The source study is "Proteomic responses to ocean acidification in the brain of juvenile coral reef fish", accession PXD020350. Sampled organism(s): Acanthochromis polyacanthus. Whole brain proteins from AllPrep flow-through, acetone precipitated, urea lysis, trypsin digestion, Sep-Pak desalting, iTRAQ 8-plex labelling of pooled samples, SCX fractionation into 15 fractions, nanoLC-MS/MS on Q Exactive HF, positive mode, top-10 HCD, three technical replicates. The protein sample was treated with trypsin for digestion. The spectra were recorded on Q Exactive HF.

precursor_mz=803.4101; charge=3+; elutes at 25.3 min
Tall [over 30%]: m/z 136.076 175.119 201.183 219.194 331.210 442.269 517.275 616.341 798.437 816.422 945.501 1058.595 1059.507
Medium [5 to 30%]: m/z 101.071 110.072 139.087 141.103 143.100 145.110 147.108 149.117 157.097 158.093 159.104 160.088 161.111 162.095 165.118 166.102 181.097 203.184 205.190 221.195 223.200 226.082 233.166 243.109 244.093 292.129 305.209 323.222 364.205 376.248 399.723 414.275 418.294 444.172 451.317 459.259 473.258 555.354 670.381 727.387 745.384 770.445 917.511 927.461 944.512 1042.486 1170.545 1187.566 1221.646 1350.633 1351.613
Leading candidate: (itraq8)-HIDGAFIYQNEAEVGEGVR
Certainty: 0.99
Other possibilities: none close
Calculated mass: 2407.2075 Da
Precursor mass error: +0.4 ppm
Explained intensity: 68%
Bond coverage: 15 of 18
Ions assigned:
| m/z | ion |
|---|---|
| 101.07 | imm(Q) |
| 110.07 | imm(H) |
| 136.08 | imm(Y) |
| 157.10 | int(VG) |
| 158.09 | y1-NH3 |
| 175.12 | y1 |
| 226.08 | int(NE-H2O) |
| 243.11 | int(QN) |
| 244.09 | int(NE) |
| 292.13 | int(YQ) |
| 331.21 | y3 |
| 364.21 | b4²⁺ |
| 399.72 | b5²⁺ |
| 414.28 | a1 |
| 442.27 | b1 |
| 444.17 | int(NEAE) |
| 473.26 | b6²⁺ |
| 517.28 | y5 |
| 555.35 | b2 |
| 616.34 | y6 |
| 670.38 | b3 |
| 745.38 | y7 |
| 770.45 | a5 |
| 798.44 | b5 |
| 816.42 | y8 |
| 917.51 | a6 |
| 927.46 | y9-H2O |
| 945.50 | b6 |
| 1042.49 | y10-NH3 |
| 1058.60 | b7 |
| 1059.51 | y10 |
| 1170.55 | y11-NH3 |
| 1187.57 | y11 |
| 1221.65 | b8 |
| 1350.63 | y12 |